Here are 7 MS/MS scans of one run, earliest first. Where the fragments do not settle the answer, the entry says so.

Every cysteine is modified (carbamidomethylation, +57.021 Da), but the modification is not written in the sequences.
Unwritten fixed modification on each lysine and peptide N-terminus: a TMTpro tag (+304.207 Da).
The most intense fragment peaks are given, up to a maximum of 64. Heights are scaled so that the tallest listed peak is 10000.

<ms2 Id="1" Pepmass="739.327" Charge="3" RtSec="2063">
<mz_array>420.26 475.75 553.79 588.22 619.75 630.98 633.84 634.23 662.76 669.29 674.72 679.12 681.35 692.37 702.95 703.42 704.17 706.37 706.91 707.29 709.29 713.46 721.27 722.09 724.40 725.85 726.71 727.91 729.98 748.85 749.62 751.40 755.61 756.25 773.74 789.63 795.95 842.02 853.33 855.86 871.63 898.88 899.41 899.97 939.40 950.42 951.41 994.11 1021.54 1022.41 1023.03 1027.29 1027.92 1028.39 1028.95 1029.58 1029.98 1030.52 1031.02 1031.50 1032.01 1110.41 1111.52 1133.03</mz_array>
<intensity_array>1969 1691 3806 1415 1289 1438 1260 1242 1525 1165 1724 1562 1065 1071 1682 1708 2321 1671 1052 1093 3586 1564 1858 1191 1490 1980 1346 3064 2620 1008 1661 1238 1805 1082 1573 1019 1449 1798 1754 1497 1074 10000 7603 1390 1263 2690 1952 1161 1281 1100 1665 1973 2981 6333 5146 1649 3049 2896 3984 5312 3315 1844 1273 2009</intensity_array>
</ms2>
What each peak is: b1 (420.26); y9^2 (475.75); b7^2 (553.79); b8^2 (633.84); y6 (669.29); y7 (756.25); y8 (853.33); b12^2 (855.86); y16^2 (898.88); y9 (950.42); y9 iso1 (951.41); b16^2 (1021.54); y10 (1110.41); y10 iso1 (1111.52)
Putative IDs:
1. N[+0.9840]GRPCSECPPSYGGGCR [0.95]

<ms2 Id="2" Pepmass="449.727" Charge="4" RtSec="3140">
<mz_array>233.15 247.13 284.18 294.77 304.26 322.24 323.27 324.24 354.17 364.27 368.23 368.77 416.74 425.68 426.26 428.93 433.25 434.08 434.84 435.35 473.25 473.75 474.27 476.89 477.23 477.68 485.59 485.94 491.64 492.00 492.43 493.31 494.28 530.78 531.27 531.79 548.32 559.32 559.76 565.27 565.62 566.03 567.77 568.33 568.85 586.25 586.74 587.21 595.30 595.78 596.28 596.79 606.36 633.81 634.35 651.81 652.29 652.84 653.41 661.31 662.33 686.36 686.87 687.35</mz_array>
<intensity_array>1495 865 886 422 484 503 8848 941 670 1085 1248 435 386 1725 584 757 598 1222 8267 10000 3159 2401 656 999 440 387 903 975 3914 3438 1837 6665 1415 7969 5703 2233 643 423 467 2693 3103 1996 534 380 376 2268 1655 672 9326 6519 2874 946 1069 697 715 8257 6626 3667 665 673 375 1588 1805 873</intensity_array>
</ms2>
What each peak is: y2 (304.26); y3 (433.25); y7^2 (473.25); b2 (493.31); b2 iso1 (494.28); y8^2 (530.78); y4 (548.32); b7^2 (567.77); y9^2 (595.30); b3 (606.36); y10^2 (651.81); y5 (661.31); y5 iso1 (662.33)
Putative IDs:
1. TSLEDFHLDEER via the M+1 peak [0.98]

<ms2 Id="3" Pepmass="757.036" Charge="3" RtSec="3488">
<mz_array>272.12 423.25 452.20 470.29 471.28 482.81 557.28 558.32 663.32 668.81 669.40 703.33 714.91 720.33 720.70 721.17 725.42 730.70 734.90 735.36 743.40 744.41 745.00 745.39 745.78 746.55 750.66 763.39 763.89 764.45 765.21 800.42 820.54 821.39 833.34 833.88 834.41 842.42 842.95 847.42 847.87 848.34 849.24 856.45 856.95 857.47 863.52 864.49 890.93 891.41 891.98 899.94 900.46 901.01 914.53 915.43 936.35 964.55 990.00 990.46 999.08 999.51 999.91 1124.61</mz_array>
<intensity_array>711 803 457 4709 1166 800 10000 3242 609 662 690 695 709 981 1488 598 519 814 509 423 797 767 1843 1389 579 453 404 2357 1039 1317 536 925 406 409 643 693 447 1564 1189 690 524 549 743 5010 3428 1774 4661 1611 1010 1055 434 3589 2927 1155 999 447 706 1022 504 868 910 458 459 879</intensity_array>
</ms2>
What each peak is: y2 (272.12); y4-H2O (452.20); y4 (470.29); y4 iso1 (471.28); y5 (557.28); y5 iso1 (558.32); b3 (663.32); b9-H2O^2 (668.81); y12^2 (703.33); y6-H2O (725.42); b10^2 (734.90); y6 (743.40); b11^2 (763.39); y7 (800.42); b12-H2O^2 (847.42); b12^2 (856.45); b5 (863.52); b5 iso1 (864.49); b13-H2O^2 (890.93); b13^2 (899.94); y8 (914.53); y8 iso1 (915.43); b6 (964.55); b15-H2O^2 (990.00); b15^2 (999.08); b7 (1124.61)
Putative IDs:
1. EQTTVTCTENGWSPTPR via the M+1 peak [0.99]

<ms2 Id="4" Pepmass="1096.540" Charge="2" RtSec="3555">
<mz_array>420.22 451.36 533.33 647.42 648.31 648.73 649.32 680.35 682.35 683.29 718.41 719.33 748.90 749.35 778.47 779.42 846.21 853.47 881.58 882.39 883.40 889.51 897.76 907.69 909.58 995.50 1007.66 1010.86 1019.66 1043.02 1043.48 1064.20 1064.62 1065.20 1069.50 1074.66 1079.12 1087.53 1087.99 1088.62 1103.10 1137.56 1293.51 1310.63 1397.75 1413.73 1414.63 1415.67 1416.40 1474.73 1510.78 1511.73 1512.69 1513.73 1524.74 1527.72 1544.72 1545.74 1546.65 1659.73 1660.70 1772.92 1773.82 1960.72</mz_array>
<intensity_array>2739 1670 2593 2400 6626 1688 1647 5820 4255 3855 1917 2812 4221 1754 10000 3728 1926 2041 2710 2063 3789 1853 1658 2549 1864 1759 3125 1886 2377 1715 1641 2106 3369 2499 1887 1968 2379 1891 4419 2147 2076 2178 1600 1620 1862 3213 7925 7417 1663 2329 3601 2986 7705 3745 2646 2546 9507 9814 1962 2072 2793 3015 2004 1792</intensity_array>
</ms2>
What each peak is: b1 (420.22); y1 (451.36); b2 (533.33); b3 (648.31); b4 (719.33); y4 (778.47); y4 iso1 (779.42); y5-H2O (889.51); y5 (907.69); p-H2O^2 (1087.99); y8-NH3 (1293.51); y8 (1310.63); b9 (1414.63); b9 iso1 (1415.67); y10-NH3 (1527.72); y10 (1544.72); y10 iso1 (1545.74); y11 (1659.73); y12 (1772.92); y12 iso1 (1773.82)
Putative IDs:
1. DIN[+0.9840]AYNCEEPTEK [0.95]

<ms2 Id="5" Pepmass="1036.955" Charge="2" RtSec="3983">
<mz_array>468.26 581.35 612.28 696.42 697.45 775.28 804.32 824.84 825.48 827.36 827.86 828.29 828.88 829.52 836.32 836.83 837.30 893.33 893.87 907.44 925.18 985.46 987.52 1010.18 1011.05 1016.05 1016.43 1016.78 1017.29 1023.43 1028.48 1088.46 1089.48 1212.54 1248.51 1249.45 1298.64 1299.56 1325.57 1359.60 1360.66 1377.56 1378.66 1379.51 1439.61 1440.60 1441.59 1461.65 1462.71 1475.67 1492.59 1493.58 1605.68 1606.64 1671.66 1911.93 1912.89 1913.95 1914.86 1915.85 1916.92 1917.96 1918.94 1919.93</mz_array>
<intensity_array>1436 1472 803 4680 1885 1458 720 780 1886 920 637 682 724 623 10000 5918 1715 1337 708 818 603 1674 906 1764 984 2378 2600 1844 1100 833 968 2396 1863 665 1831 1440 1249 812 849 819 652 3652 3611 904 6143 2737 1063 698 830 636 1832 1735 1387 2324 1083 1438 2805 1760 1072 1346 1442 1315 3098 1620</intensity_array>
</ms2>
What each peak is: b1 (468.26); b2 (581.35); y4 (612.28); b3 (696.42); b3 iso1 (697.45); y5 (775.28); b4 (825.48); b5 (985.46); y8 (1088.46); y8 iso1 (1089.48); y9 (1248.51); y9 iso1 (1249.45); b8 (1298.64); b8 iso1 (1299.56); y10-H2O (1359.60); y10-H2O iso1 (1360.66); y10 (1377.56); y10 iso1 (1378.66); b9 (1461.65); y11-NH3 (1475.67); y11 (1492.59); y11 iso1 (1493.58); y12 (1605.68); b10-H2O (1606.64)
Putative IDs:
1. YIDECPSEYYNCR [0.99]

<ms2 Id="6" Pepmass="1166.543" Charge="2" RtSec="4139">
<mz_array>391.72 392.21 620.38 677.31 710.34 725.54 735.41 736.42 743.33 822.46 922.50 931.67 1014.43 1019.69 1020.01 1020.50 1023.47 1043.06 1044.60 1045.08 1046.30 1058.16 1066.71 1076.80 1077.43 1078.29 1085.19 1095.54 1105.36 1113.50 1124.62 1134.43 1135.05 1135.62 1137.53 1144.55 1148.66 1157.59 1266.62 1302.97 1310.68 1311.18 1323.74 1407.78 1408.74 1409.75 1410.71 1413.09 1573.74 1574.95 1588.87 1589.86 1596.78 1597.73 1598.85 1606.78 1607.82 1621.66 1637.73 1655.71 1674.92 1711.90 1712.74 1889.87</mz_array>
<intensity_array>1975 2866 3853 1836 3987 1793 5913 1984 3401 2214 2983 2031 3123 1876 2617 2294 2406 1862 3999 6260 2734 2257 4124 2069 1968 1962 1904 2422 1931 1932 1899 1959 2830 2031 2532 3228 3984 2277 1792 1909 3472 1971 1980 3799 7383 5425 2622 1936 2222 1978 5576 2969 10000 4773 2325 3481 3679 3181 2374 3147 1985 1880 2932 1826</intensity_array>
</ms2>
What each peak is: y3-NH3 (392.21); b3 (620.38); y6 (710.34); b4 (735.41); b4 iso1 (736.42); y8 (922.50); y9 (1023.47); y10 (1137.53); y11 (1266.62); y14 (1596.78); y14 iso1 (1597.73); b12 (1621.66); y15 (1711.90)
Putative IDs:
1. TVDDGCLENTPDTAEFSR via the M+1 peak [0.90]

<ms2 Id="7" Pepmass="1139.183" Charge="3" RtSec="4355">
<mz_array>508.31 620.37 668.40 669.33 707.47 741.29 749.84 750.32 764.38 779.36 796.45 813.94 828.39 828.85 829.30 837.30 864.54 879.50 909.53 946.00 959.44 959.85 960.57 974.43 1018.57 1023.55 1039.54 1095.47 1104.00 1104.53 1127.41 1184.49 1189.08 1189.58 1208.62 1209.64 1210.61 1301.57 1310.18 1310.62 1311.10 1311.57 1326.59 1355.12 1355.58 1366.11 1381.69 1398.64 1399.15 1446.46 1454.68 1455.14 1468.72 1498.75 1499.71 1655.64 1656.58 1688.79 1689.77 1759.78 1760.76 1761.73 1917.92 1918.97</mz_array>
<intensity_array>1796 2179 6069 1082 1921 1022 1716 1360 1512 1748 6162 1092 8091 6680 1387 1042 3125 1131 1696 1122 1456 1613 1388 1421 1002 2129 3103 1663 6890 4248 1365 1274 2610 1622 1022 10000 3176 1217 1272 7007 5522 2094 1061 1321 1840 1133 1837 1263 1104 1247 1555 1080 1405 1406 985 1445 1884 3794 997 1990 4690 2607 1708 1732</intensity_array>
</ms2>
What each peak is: y2 (508.31); b3 (620.37); y3 (668.40); y3 iso1 (669.33); b4 (707.47); y10^2 (749.84); b5 (764.38); y4-NH3 (779.36); y4 (796.45); y11^2 (813.94); y12^2 (864.54); b6 (879.50); y5 (909.53); y13^2 (946.00); b16^2 (959.44); y14^2 (974.43); y6 (1023.55); b7 or b17^2 (1039.54); y17^2 or b18^2 (1104.00); y19^2 (1189.08); y8 or b9 (1209.64); b22-H2O^2 (1301.57); b22^2 (1310.62); y21^2 (1326.59); y22^2 (1355.12); b11 (1381.69); y23^2 (1398.64); b24^2 (1454.68); b12 (1468.72); y10 (1498.75); y10 iso1 (1499.71); b14 (1688.79); b14 iso1 (1689.77); b16 (1917.92); b16 iso1 (1918.97)
Putative IDs:
1. TDVSGN[+0.9840]CGIGDSGYTQCEADNLQCGK [0.20]
2. TDVSGNCGIGDSGYTQ[+0.9840]CEADNLQCGK [0.10]
Too few site-determining ions to place the modification firmly.

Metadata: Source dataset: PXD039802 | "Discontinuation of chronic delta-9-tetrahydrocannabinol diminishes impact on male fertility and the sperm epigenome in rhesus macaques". Origin (species): Macaca mulatta. Adult male rhesus macaques consumed daily THC edibles with stepwise dose increases, then stopped THC; each animal served as its own control. Seminal fluid was sampled before THC, at moderate and heavy THC doses, and after discontinuation, and compared by TMT quantitative proteomics. Digestion of the proteins employed trypsin. The experiment used Orbitrap Fusion as its mass spectrometer. Fragment masses are of low resolution, good to about 0.5 m/z.